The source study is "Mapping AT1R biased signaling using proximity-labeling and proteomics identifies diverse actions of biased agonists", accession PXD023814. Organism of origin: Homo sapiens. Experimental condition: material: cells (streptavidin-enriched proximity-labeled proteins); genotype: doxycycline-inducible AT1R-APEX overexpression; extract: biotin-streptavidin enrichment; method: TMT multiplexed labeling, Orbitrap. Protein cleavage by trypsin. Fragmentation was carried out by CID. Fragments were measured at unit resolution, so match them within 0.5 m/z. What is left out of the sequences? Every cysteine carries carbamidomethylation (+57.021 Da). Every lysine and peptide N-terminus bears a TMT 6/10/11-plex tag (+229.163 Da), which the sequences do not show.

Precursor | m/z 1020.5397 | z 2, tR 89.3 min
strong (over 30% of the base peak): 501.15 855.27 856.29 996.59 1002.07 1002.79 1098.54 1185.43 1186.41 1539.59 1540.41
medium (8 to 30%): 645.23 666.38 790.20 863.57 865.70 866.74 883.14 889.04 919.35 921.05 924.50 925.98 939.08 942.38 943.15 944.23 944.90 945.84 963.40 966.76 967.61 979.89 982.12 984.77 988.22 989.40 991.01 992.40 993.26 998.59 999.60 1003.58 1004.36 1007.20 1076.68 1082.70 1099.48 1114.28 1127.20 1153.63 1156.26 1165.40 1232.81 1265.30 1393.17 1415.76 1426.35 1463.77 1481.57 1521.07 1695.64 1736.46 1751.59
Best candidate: ISEPEAEISPGSLPVTAN
Est. probability: 70%
Observed mass: 2039.065 Da
Ions assigned: 501.15 is y5, 855.27 is y9, 942.38 is y10, 1481.57 is y15, 1098.54 is b8, 1185.43 is b9, 1539.59 is b13, 1099.48 is b8 13C, 1186.41 is b9 13C, 1540.41 is b13 13C